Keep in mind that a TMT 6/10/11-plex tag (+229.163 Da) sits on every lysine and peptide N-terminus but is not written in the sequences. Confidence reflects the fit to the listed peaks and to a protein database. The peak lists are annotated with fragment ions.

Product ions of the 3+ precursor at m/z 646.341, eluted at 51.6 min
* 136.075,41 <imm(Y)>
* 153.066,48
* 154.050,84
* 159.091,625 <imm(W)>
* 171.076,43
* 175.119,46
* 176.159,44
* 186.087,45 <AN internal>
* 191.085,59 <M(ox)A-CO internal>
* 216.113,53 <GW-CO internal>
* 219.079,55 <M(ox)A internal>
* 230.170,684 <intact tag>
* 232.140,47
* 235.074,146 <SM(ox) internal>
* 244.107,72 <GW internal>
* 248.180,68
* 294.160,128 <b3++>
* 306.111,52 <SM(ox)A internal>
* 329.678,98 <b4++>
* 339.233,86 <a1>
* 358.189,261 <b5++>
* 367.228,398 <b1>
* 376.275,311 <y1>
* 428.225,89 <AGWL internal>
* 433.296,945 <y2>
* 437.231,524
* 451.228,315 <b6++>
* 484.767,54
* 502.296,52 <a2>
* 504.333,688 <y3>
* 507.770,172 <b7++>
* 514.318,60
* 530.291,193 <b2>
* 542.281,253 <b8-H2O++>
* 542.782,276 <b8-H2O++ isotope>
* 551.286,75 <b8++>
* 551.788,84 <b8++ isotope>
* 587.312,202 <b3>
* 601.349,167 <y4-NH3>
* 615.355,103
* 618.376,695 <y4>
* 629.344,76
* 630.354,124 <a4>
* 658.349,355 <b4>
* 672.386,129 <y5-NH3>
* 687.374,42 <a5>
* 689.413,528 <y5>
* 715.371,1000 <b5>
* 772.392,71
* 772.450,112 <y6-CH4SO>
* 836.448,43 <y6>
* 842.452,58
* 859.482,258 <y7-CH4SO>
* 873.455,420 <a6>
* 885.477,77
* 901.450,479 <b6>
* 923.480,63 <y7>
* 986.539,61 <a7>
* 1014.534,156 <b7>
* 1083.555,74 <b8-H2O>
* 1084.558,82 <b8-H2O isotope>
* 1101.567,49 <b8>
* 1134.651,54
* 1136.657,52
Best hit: HYGAGWLSM(ox)ANAGK, 0.99
Elemental formula: C81[13C]8H135N21[15N]2O23S | Calculated monoisotopic mass: 1936.0031 Da | Backbone bonds with an ion: 13 of 13 | Neutral mass: 1936.001 Da | Order not fixed by the main ion series: none

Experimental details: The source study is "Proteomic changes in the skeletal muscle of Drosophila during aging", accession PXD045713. The sample is from Drosophila melanogaster. Sample conditions: run type: fraction series; strain: w1118; material: thorax (skeletal muscle), male; mixed conditions: age 1 week and 8 weeks; fraction: 4. The proteins had been digested by trypsin. Fragment spectra were generated by HCD and measured on Orbitrap Fusion.